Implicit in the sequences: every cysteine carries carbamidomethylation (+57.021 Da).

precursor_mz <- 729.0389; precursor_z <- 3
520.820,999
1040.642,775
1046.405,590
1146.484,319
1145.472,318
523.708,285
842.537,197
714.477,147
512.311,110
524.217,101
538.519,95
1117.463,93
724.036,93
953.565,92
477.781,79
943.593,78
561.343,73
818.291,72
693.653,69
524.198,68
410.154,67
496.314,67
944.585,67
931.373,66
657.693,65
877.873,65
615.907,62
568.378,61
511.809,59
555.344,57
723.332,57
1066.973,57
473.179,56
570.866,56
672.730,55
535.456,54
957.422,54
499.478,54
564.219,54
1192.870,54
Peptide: DFSHDDTLDVPTQVELLIK
P(correct): 90%
Alternative assignments: n/a
Mods: none | Calculated monoisotopic mass: 2184.0950 Da | Precursor mass error: -0.1 ppm | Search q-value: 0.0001 | Source protein: Serine/threonine-protein kinase mTOR (MTOR, P42345) | Position in protein: 2512-2530 | Organism: Homo sapiens | Precursor neutral mass: 2184.095 Da | Order taken from the database: D1-T7, V14-K19
Interpreted peaks: 511.809 -> y9-H2O^2; 512.311 -> y9-NH3^2; 520.820 -> y9^2; 523.708 -> b9^2; 561.343 -> y10-H2O^2; 714.477 -> y6; 818.291 -> b7; 842.537 -> y7; 931.373 -> b8; 943.593 -> y8; 1040.642 -> y9; 1046.405 -> b9; 1145.472 -> b10; 1146.484 -> b10 iso1

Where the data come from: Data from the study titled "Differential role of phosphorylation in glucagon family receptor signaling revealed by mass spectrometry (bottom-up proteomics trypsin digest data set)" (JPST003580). The biological material was derived from Homo sapiens. The sample: strain: FreeStyle 293-F; material: cells; treatment: vehicle (DMSO); time: 10 min. Protease: trypsin.